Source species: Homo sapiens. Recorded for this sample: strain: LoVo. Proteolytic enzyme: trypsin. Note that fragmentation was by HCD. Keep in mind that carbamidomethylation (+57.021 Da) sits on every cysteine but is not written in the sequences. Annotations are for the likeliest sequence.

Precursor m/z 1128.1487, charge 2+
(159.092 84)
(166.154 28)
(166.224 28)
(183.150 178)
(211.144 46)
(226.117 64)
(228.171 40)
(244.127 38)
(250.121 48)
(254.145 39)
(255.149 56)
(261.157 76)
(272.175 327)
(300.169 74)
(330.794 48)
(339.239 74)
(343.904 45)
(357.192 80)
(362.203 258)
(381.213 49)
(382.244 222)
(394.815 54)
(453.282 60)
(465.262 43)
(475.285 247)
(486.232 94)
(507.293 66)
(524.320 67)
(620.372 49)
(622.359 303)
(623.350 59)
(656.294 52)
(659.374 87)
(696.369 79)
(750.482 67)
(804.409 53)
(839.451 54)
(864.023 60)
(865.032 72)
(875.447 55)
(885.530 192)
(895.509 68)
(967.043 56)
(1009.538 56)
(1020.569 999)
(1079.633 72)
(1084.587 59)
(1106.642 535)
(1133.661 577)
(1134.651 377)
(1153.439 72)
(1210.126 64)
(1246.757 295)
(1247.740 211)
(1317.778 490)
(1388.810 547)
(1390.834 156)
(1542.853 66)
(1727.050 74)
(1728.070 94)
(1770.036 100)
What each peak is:
261.157 → y2 +NK
362.203 → y3 +T
475.285 → y4 +L
622.359 → y5 +F
1020.569 → y9
1133.661 → y10 +L
1246.757 → y11 +I
1317.778 → y12 +A
1388.810 → y13 +A
1770.036 → y16 +PIK[Carbamyl]
885.530 → y16^2
300.169 → b2 +WL
357.192 → b3 +G
486.232 → b4 +E
696.369 → b6 +PI
1009.538 → b9 +K[Carbamyl]AA
244.127 → y2-NH3
272.175 → a2
183.150 → int PI-CO
211.144 → int PI
382.244 → int PIK[Carbamyl]
453.282 → int PIK[Carbamyl]A
524.320 → int PIK[Carbamyl]AA
659.374 → int PTSIFL
159.092 → imm(W)
Proposed peptide: WLGEPIK[Carbamyl]AAILPTSIFLTNK
Reliability: fairly high
Competing matches: none
Molecular formula: C107H171N25O28
Intensity explained: 64%
Cleavages seen: 13 of 19
From protein: Protein arginine N-methyltransferase 5 (PRMT5, O14744)
Protein positions: 221-240
Neutral mass: 2254.283 Da
Residues whose order the peaks leave open: W1-L2, P5-I6, P12-I15, N19-K20